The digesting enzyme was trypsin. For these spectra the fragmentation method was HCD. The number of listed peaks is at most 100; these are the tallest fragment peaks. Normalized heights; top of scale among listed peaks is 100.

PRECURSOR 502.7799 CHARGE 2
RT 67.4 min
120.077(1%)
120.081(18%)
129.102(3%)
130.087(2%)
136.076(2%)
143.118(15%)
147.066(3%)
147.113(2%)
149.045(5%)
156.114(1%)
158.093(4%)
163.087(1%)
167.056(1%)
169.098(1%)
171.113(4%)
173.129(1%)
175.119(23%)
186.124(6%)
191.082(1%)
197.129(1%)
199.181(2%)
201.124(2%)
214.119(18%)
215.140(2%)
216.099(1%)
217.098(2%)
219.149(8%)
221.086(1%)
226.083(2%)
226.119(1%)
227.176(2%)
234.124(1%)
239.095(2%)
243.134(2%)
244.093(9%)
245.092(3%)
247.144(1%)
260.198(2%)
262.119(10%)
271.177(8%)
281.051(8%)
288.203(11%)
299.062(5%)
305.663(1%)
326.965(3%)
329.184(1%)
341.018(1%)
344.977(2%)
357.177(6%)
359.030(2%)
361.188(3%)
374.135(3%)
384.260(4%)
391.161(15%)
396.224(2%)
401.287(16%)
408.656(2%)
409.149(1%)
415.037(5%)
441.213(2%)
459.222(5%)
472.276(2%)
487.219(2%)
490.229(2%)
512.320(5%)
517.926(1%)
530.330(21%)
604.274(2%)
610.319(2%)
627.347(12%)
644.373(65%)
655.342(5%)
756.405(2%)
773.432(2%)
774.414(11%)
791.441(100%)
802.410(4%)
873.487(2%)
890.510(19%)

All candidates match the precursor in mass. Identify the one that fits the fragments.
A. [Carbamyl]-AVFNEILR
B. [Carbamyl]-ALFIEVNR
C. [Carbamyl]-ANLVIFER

A, peptide [Carbamyl]-AVFNEILR. b and y ions with a match: 11 for A, 2 for B and 2 for C.

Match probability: 99%
Peak labels: 120.081 immonium F, 158.093 y1-NH3+, 175.119 y1+, 186.124 a2+, 199.181 int(IL-CO), 214.119 b2+, 215.140 int(EI-CO), 216.099 int(NE-CO), 219.149 int(VF-CO), 226.083 int(NE-H2O), 227.176 int(IL), 234.124 int(FN-CO), 243.134 int(EI), 244.093 int(NE), 247.144 int(VF), 262.119 int(FN), 271.177 y2-NH3+, 288.203 y2+, 357.177 int(NEI), 361.188 b3+, 384.260 y3-NH3+, 391.161 int(FNE), 396.224 y6++, 401.287 y3+, 490.229 int(VFNE), 512.320 y4-H2O+, 530.330 y4+, 604.274 b5+, 627.347 y5-NH3+, 644.373 y5+, 773.432 y6-H2O+, 774.414 y6-NH3+, 791.441 y6+, 873.487 y7-NH3+, 890.510 y7+